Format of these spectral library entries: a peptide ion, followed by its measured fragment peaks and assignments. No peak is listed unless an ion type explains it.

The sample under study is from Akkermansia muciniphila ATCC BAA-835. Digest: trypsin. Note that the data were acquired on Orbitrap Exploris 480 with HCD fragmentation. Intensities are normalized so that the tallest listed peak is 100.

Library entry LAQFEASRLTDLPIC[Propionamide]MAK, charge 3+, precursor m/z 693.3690
983.01 = 20.0 "y17++"
961.49 = 14.1 "y8"
947.49 = 36.1 "y16++"
939.47 = 55.5 "y16-NH3++ isotope"
938.98 = 31.2 "y16-NH3++"
883.46 = 63.1 "y15++"
846.45 = 39.4 "y7"
809.92 = 46.4 "y14++"
745.90 = 59.9 "y13++ isotope"
745.40 = 34.8 "y13++"
733.38 = 88.9 "y6"
710.38 = 19.2 "y12++ isotope"
709.88 = 15.5 "y12++"
636.32 = 11.5 "y5"
523.24 = 45.9 "y4"
385.19 = 15.1 "internal-PIC[Propionamide]"
377.13 = 11.6 "internal-C[Propionamide]MA"
367.19 = 26.1 "y6++"
349.19 = 24.1 "y3"
313.19 = 45.7 "b3"
218.15 = 31.4 "y2"
185.13 = 72.7 "b2"
157.13 = 97.8 "a2"
147.11 = 30.0 "y1"
130.09 = 12.5 "y1-NH3"
129.10 = 100.0 "y1-H2O"
120.08 = 65.9 "immonium F"
104.05 = 17.6 "immonium M"
102.06 = 16.9 "immonium E"
101.07 = 94.7 "immonium Q"
Est. probability: 90%

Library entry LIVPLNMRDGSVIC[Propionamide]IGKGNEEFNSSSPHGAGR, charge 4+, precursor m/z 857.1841
1545.66 = 3.1 "y15"
1295.71 = 2.3 "b12"
1245.57 = 4.5 "y12"
1187.55 = 2.1 "y23++"
1155.60 = 2.5 "b21++"
1116.53 = 5.8 "y11"
1104.87 = 2.9 "y31+++"
1084.55 = 3.2 "b31+++"
1067.18 = 35.9 "y30+++"
1034.15 = 100.0 "y29+++"
1009.47 = 9.1 "y19++"
969.45 = 7.2 "y10"
964.12 = 2.2 "y27+++"
922.45 = 4.3 "y18++"
865.90 = 12.0 "y17++"
855.41 = 7.3 "y9"
853.18 = 4.4 "precursor-NH3++++ isotope"
852.92 = 4.0 "precursor-NH3++++"
837.39 = 3.6 "y16++"
773.34 = 6.2 "y15++"
768.38 = 9.4 "y8"
681.35 = 8.1 "y7"
615.30 = 3.3 "y18+++"
594.31 = 22.0 "y6"
577.60 = 2.8 "y17+++"
558.76 = 2.4 "y11++"
497.26 = 2.9 "y5"
485.23 = 2.9 "y10++"
428.21 = 2.6 "y9++"
360.20 = 6.7 "y4"
326.24 = 9.7 "b3"
297.66 = 9.0 "y6++"
232.14 = 2.1 "y2"
227.18 = 76.9 "b2"
199.18 = 50.7 "a2"
175.12 = 4.2 "y1"
120.08 = 4.3 "immonium F"
110.07 = 2.2 "immonium H"
Est. probability: 90%